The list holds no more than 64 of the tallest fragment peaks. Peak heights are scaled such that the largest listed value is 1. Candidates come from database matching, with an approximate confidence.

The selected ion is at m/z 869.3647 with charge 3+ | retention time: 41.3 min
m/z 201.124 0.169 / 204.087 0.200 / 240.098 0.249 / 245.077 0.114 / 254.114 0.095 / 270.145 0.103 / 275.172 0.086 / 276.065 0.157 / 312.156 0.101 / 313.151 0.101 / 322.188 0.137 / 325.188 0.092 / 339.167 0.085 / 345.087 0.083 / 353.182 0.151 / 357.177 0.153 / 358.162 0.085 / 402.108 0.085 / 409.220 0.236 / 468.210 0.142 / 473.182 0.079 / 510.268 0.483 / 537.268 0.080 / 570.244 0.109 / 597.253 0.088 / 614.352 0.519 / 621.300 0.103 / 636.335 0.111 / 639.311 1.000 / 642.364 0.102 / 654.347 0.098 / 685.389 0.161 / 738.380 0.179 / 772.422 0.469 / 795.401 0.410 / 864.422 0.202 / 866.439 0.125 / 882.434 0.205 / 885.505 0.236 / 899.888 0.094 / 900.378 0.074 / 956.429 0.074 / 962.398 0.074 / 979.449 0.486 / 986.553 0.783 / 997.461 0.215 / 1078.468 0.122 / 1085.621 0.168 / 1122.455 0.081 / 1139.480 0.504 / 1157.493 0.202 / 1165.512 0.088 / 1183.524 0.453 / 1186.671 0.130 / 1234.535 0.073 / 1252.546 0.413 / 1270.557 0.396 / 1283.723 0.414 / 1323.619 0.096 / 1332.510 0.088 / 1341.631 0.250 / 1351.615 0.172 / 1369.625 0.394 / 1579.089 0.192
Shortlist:
1. (-17.03)-QQIDELRDSDSVC(+57.02)DS(+79.97)GVETSFR - 98%
Modifications: cyclisation to pyroglutamate on the N-terminus, carbamidomethylation on C13 and phosphorylation on S15; Monoisotopic mass: 2605.0640 Da; Precursor mass error: +3.2 ppm; Share of listed intensity explained: 58%; Source protein: Nuclear factor NF-kappa-B p105 subunit (NFKB1, P19838); Neutral mass: 2605.072 Da; Residues the ladder does not order: Q1-Q2, L6-R7, D8-D10, C13-D14, F21-R22
Identified fragments:
639.311  y5+
1139.480  y10-H3PO4+
979.449  y9-H3PO4+
510.268  y4+
1183.524  b10+
1252.546  b11-H2O+
795.401  y7+
1270.557  b11+
1369.625  b12+
1341.631  a12+
240.098  b2+
409.220  y3+
864.422  y8-H3PO4+
738.380  y6+
1351.615  b12-H2O+
276.065  int. C(+57.02)D
357.177  int. QID
353.182  b3+
468.210  b4+
322.188  y2+
866.439  b7+
1078.468  y19-H3PO4++
245.077  int. DE
570.244  y10-H3PO4++
621.300  y5-H2O+
899.888  y16-H3PO4++
325.188  a3+
1165.512  b10-H2O+
597.253  b5+
358.162  int. IDE
962.398  y8+
956.429  y17-H3PO4++

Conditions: Sampled organism(s): Homo sapiens. Recorded for this sample: strain: U2OS; material: cells; genotype: stable HA-RelA expression; treatment: etoposide; dose: 50 µM; time: 120 min; medium: DMEM with 10% FBS; extract: anti-HA RelA immunoprecipitation, TiO2 phosphopeptide enrichment. Digested with trypsin. Instrument: Q Exactive HF, HCD.